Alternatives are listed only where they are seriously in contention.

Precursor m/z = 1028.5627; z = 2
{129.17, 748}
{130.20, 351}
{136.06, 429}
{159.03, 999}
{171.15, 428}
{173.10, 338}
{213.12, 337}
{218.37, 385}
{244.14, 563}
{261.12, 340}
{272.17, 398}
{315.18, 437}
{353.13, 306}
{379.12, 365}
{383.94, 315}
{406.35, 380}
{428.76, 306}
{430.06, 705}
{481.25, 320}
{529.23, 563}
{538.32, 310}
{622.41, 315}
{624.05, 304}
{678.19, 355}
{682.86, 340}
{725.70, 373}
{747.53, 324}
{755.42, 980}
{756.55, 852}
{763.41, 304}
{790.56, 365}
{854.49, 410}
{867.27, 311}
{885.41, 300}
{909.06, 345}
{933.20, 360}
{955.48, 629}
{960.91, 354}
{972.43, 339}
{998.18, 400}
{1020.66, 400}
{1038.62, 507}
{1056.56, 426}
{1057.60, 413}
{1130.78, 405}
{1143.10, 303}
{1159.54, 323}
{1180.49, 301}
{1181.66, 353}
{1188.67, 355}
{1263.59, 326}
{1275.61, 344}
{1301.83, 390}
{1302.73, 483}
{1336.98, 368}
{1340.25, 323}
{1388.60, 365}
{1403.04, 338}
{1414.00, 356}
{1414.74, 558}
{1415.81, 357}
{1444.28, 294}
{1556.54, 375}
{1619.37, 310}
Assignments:
* 430.06 = y(4)
* 529.23 = y(5)
* 854.49 = y(8)
* 955.48 = y(9)
* 1056.56 = y(10)
* 1301.83 = y(12)
* 1414.74 = y(13)
* 272.17 = a(2)
* 755.42 = y(7) or b(7)
* 159.03 = immonium W
* 1415.81 = y(13) isotope
Match: LWGADVINMTTVPEVVLAK
Chance of being right: 99%
Modifications: none | Molecular formula: C94H154N22O27S | Calculated monoisotopic mass: 2055.1074 Da | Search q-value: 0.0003 | Observed mass: 2055.111 Da | Residues the ladder does not order: L1-V6, N8-M9, V12-E14, V16-K19

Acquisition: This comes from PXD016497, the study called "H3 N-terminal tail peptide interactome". The sample material stems from Xenopus laevis. The sample: material: egg extract; extract: biotinylated H3.3 N-terminal tail peptide pull-down, streptavidin beads. The digestion used trypsin. Recorded with HCD fragmentation (instrument: Orbitrap Fusion). Fragment tolerance: 0.5 m/z.